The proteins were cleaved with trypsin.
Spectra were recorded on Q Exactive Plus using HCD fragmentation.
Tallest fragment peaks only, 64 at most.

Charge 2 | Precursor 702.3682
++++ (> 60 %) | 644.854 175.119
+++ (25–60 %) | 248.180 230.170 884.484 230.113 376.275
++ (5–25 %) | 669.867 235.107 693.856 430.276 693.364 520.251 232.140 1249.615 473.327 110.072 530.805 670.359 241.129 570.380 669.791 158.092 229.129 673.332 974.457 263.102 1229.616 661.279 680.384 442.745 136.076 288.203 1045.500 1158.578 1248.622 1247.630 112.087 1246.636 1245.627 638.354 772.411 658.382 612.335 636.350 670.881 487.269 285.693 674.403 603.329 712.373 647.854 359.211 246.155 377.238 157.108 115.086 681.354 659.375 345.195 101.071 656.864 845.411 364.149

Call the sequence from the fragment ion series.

Precursor neutral mass is 1402.722 Da (m/z 702.3682, charge state 2+).

Reading the y ions from the C-terminus, with water plus a proton (19.018) as the start:
y1 175.119: +156.101 = R
y2 246.155: +71.036 = A
y4 430.276: +184.121 = tentatively A + L/I, order unknown
y6 658.382: +228.106 = tentatively D + L/I, or E + V, or M + P, order unknown
y8 884.484: +226.102 = tentatively E + P, order unknown
Subtract the last y ion from the whole peptide (MH+): 519.25 = a gap, not read here

b series, N-terminal end first, starting from the mass of a proton (1.007):
b2 263.102: +262.095 = tentatively D + F, or M + M, order unknown
b3 364.149: +101.047 = T
b4 520.251: +156.102 = R
b 845.411: +325.160 = a gap, not read here
b 974.457: +129.046 = E
b 1045.500: +71.043 = A
b 1158.578: +113.078 = L/I
b 1229.616: +71.038 = A
How far from the last b ion to MH+ minus water? 156.10 = R

Joining the ladders at b 845.411 and y 658.382: 99.06 = V

Combined: [gap 262.095]TR[gap 226.102]VEALAR. These steps give only the mass of each gap. L stands for leucine or isoleucine, which have the same mass.

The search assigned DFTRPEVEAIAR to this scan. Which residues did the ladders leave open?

262.095 = DF (calculated 262.095)
226.102 = PE (calculated 226.095)
Calculated mass 1402.720 Da; observed 1402.722 Da.

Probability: 0.99
Matched peaks: 112.087 = immonium R-NH3, 157.108 = y1-H2O, 158.092 = y1-NH3, 175.119 = y1, 229.129 = y2-NH3, 235.107 = a2, 246.155 = y2, 263.102 = b2, 364.149 = b3, 430.276 = y4, 442.745 = y8++, 520.251 = b4, 644.854 = y11++, 658.382 = y6, 693.364 = precursor-H2O++, 693.856 = precursor-NH3++, 845.411 = b7, 884.484 = y8, 974.457 = b8, 1045.500 = b9, 1158.578 = b10, 1229.616 = b11